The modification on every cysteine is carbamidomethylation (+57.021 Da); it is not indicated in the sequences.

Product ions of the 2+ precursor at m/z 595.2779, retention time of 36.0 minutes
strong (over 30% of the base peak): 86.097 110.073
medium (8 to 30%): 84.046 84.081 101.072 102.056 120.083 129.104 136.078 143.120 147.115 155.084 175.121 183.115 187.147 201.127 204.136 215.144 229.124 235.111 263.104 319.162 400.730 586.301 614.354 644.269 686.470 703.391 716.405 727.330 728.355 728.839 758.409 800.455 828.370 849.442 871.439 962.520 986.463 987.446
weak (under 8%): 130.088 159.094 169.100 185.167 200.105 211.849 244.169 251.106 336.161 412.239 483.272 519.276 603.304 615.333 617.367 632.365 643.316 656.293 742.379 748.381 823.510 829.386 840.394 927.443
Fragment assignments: {"y1 +R": 175.121, "y5": 656.293, "y6 +A": 727.330, "y7 +T": 828.370, "y8 +V": 927.443, "b2 +DF": 263.104, "a2": 235.111, "immonium F": 120.083}
Candidates, best first:
#1 DFVTASSFCR (85%)
Elemental formula: C51H76N14O17S
Mass error: +15.0 ppm
Matched intensity: 16%
From protein: U3 small nucleolar ribonucleoprotein protein IMP3 (IMP3, Q9NV31)
Precursor neutral mass: 1188.541 Da
Termini: one end was not made by the enzyme

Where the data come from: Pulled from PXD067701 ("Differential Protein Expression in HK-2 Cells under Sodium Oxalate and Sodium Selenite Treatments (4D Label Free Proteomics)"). The biological material was derived from Homo sapiens. The peptides come from proteins digested with trypsin. Fragmentation was carried out by HCD, with Q Exactive as the instrument.